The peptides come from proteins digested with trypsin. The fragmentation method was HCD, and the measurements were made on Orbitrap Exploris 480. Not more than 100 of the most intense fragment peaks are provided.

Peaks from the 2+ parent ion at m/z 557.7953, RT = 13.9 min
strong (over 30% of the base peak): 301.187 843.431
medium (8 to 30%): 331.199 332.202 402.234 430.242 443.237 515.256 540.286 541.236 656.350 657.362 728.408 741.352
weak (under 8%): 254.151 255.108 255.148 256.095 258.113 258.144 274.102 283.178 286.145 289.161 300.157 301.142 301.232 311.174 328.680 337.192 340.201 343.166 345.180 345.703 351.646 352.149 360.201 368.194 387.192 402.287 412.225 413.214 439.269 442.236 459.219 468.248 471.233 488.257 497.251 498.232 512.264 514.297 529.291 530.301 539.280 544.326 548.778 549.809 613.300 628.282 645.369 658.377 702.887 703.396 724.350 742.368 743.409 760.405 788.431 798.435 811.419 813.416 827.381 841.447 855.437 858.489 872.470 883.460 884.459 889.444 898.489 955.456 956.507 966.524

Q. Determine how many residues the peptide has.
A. Residue count: 11.

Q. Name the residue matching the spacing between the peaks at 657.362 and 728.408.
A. The difference is 71.046, which corresponds to alanine (A), residue mass 71.037.

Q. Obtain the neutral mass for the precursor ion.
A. The value is 1113.576 Da, the product of (m/z − 1.00728) and 2.

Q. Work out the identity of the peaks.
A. 254.151 -> b3-H2O, 300.157 -> internal-IDA, 387.192 -> b4, 412.225 -> y4-H2O, 413.214 -> y4-NH3, 430.242 -> y4, 539.280 -> b6-H2O, 540.286 -> y5-H2O, 657.362 -> y6, 728.408 -> y7, 843.431 -> y8, 956.507 -> y9

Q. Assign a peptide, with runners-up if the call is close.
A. ASIDAVQPGTR (confidence 0.99)

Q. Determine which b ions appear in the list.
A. b4.

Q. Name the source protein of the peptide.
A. Xaa-Pro aminopeptidase (redG, Q5U9F9), residues 286 to 296.